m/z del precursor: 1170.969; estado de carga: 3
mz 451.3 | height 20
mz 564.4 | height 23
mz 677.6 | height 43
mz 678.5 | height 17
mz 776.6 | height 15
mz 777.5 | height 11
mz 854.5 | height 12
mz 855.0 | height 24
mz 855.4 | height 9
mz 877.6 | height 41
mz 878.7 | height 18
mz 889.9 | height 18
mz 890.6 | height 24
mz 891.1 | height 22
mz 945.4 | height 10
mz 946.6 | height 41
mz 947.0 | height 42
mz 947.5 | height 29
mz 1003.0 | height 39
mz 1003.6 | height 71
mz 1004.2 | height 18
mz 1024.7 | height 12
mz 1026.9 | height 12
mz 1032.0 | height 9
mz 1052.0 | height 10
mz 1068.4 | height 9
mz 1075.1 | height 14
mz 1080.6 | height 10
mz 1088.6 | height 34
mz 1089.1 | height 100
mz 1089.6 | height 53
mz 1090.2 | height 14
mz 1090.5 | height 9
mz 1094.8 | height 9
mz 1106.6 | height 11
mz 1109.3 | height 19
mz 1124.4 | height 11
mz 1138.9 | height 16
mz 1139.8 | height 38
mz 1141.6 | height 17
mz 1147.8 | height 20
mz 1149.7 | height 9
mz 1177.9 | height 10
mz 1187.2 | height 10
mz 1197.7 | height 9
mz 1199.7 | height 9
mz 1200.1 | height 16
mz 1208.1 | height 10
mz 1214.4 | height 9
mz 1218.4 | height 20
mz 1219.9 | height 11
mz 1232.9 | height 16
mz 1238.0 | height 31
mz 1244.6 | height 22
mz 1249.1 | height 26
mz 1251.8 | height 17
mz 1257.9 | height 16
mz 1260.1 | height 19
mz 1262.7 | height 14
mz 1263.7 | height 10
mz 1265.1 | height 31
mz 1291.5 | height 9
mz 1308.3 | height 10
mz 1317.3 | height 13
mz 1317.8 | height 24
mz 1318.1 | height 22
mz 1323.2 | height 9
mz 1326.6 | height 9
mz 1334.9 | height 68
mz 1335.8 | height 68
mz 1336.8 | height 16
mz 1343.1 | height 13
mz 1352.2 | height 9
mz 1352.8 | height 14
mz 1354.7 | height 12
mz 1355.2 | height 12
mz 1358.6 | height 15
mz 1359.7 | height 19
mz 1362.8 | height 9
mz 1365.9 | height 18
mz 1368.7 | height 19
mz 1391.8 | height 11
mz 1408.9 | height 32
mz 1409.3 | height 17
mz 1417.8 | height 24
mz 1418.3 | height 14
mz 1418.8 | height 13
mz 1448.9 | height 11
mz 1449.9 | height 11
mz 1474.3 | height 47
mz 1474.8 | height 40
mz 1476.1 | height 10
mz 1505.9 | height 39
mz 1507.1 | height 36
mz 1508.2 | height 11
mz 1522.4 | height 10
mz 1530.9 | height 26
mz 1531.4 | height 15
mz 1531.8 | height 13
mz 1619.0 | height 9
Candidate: (tmtpro)-EN(deam)FLHMSVQSDDALLGNPVNFTVILK(tmtpro), about even; (tmtpro)-ENFLHMSVQ(deam)SDDALLGNPVNFTVILK(tmtpro), about even
Positional isomers that this scan does not fully resolve.
Labelled peaks for the leading candidate: 451.3 y(1); 564.4 y(2); 677.6 y(3); 678.5 y(3) M+1; 776.6 y(4); 855.0 b(12)++; 877.6 y(5); 878.7 y(5) M+1; 890.6 b(13)++; 946.6 b(5); 947.0 b(14)++; 1003.6 b(15)++; 1024.7 y(6); 1032.0 b(16)++; 1089.1 b(17)++; 1138.9 y(7); 1187.2 b(19)++; 1238.0 y(8); 1334.9 y(9); 1335.8 y(9) M+1; 1391.8 b(9); 1417.8 b(23)++; 1448.9 y(10); 1449.9 y(10) M+1; 1474.3 b(24)++; 1505.9 y(11); 1507.1 y(11) M+1; 1619.0 y(12)

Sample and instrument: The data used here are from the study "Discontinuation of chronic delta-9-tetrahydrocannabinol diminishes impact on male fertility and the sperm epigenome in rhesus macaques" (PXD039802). organism=Macaca mulatta. Conditions of this sample: run type: fraction series; material: seminal fluid; mixed conditions: pre-THC, moderate THC, heavy THC and post-discontinuation samples plus pooled reference. Protein cleavage by trypsin. Mass spectrometer used: Orbitrap Fusion. Fragment tolerance: 0.5 m/z.